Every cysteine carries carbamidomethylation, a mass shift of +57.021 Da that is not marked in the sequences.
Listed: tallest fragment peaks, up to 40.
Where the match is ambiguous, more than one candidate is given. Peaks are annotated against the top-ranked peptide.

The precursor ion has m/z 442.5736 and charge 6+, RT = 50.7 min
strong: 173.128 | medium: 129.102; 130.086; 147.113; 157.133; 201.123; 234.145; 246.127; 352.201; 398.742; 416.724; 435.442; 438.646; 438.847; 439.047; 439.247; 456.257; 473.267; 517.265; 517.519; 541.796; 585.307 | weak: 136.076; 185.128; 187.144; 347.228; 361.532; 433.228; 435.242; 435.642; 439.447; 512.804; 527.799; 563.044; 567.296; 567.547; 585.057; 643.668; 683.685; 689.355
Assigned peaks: 147.113 -> y1; 234.145 -> y2; 347.228 -> y3; 643.668 -> y17^3; 689.355 -> y18^3; 201.123 -> b2; 129.102 -> y1-H2O; 130.086 -> y1-NH3; 173.128 -> a2; 136.076 -> Y immonium
Putative IDs:
#1 SLLASLHTSRSAYHSHKDQALLSK 0.90
Calculated monoisotopic mass: 2649.3987 Da | Explained intensity: 35% | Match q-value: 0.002 | Precursor neutral mass: 2649.398 Da | Order not fixed by the main ion series: S1-L2, L3-L6, T8-L21

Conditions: Protease: trypsin. Mass spectrometer: Orbitrap Exploris 480. Fragmentation method: HCD.